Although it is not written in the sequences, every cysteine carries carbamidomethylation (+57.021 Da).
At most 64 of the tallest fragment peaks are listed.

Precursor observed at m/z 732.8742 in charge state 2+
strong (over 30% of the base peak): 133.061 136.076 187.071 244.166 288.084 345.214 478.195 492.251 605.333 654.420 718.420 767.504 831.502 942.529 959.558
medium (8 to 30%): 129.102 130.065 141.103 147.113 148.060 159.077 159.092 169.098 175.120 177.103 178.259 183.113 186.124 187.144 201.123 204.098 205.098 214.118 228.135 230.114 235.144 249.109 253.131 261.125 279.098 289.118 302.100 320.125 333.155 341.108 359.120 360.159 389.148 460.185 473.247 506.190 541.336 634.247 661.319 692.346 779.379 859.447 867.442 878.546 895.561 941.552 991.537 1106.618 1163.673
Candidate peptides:
1. ADDGFQLLLM(+15.99)TPK (almost certain)
Intensity explained: 62%; Bonds covered: 11 of 12; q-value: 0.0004; Protein match: Nucleolar protein 6 (Nol6, Q8R5K4); Neutral mass: 1463.734 Da
Fragment assignments:
y_8 959.558
y_7 831.502
y_6 718.420
y_5 605.333
y_2 244.166
y_7-CH4SO 767.504
a_5 478.195
y_8-NH3 942.529
b_2 187.071
y_4 492.251
y_6-CH4SO 654.420
int DDG 288.084
y_3 345.214
y_8-CH4SO 895.561
y_5-CH4SO 541.336
b_5 506.190
y_9 1106.618
y_1 147.113
b_4 359.120
int LM(+15.99) 261.125
y_1-H2O 129.102
a_2 159.077
int GFQ 333.155
int DGF 320.125
b_4-H2O 341.108
b_6 634.247
int GF-CO 177.103
b_3 302.100
int GF 205.098
y_8-H2O 941.552

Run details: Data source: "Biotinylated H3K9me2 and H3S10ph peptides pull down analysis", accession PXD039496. The sample derives from Mus musculus. Experimental condition: strain: EGFP-SSC cell line; material: spermatogonial stem cell lysate; treatment: H3K9me2 peptide bait; time: 48 h differentiation co-culture; extract: biotin-streptavidin peptide pull-down, on-bead digest. Enzyme: trypsin. Note that the instrument was Orbitrap Fusion Lumos. The peak lists were processed by MaxQuant, which moves fragments of known charge to their 1+ m/z.